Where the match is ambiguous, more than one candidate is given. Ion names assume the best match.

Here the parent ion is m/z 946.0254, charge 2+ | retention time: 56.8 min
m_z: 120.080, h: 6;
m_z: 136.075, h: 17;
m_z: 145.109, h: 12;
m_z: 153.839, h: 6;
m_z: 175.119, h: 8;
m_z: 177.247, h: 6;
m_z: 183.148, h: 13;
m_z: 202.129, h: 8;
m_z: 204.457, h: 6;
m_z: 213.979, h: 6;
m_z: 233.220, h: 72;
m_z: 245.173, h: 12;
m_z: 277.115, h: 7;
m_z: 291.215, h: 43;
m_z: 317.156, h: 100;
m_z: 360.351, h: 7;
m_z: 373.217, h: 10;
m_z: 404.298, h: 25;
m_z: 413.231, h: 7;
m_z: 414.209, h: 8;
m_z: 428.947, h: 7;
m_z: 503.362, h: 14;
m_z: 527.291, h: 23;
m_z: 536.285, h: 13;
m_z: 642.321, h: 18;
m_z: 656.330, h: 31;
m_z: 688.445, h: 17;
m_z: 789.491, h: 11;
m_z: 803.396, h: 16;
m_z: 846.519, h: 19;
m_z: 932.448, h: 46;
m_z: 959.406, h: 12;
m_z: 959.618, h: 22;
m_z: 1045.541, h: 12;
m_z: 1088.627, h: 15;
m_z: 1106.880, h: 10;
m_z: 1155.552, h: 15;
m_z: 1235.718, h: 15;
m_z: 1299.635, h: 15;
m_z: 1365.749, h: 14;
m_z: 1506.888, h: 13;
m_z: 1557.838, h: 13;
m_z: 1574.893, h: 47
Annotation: y1 (291.215), y2 (404.298), y3 (503.362), y5 (688.445), y6 (789.491), y7 (846.519), y8 (959.618), y9 (1088.627), y10 (1235.718), y13 (1574.893), b1 (202.129), b2 (317.156), b3 (414.209), b4 (527.291), b5 (656.330), b6 (803.396), b7 (932.448), b8 (1045.541), y13-NH3 (1557.838), int. EF (277.115), imm. F (120.080), whole tag (145.109)
Best hit: [+144.1021]-GDPIEFELGTGQVIK[+144.1021] (confidence 0.99)
Modifications: an iTRAQ 4-plex tag on the N-terminus and an iTRAQ 4-plex tag on K15
Molecular formula: C80[13C]6H139N19[15N]2O26
Monoisotopic mass: 1890.0342 Da
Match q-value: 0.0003
Precursor neutral mass: 1890.036 Da
Order not shown by the fragments: G11-Q12

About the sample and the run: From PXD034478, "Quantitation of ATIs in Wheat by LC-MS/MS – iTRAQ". The study's record names Triticum aestivum and Triticum turgidum subsp. durum. The digestion used trypsin. Data acquired on Q Exactive HF.